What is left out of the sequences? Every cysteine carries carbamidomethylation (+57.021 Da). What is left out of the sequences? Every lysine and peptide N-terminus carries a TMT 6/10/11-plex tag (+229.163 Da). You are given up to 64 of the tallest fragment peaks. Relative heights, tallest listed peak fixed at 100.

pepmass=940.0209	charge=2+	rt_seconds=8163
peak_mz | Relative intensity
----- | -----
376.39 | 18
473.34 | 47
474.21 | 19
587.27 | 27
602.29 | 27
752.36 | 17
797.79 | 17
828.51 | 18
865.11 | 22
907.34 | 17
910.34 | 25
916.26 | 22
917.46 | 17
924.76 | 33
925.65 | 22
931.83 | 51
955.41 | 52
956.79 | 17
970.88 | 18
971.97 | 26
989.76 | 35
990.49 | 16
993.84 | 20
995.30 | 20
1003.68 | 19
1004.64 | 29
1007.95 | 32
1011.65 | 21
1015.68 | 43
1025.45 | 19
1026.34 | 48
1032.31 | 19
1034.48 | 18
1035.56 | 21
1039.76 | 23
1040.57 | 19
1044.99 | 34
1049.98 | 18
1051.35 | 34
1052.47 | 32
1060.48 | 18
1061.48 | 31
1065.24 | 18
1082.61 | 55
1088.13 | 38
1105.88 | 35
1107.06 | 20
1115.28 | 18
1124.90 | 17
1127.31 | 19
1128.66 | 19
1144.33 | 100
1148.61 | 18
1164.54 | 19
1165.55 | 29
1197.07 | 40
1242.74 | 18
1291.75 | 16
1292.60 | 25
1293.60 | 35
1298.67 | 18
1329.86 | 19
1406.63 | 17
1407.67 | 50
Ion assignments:
  376.39 y1
  473.34 y2
  474.21 y2 iso1
  587.27 y3
  752.36 b4
  828.51 y5
  931.83 precursor-NH3++
  1034.48 b6-NH3
  1051.35 b6
  1164.54 b7
  1292.60 b8
  1406.63 b9
Best candidate: NMYNWLLQNPK
P(correct): 0.90
Modified residues: only the fixed ones
Calculated mass: 1878.0228 Da
Precursor error: +2.4 ppm
Explained intensity: 18%
Bonds covered: 6 of 10
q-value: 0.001
Protein match: Auxilin (DNAJC6, O75061)
Protein positions: 147-157
Species: Homo sapiens
Precursor neutral mass: 1878.027 Da

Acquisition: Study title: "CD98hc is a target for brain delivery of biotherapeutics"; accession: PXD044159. Taxonomy: Homo sapiens. The peptides come from proteins digested with trypsin. Note that the data were acquired on Orbitrap Fusion with CID fragmentation. Low-resolution MS/MS; allow 0.5 m/z on fragment masses.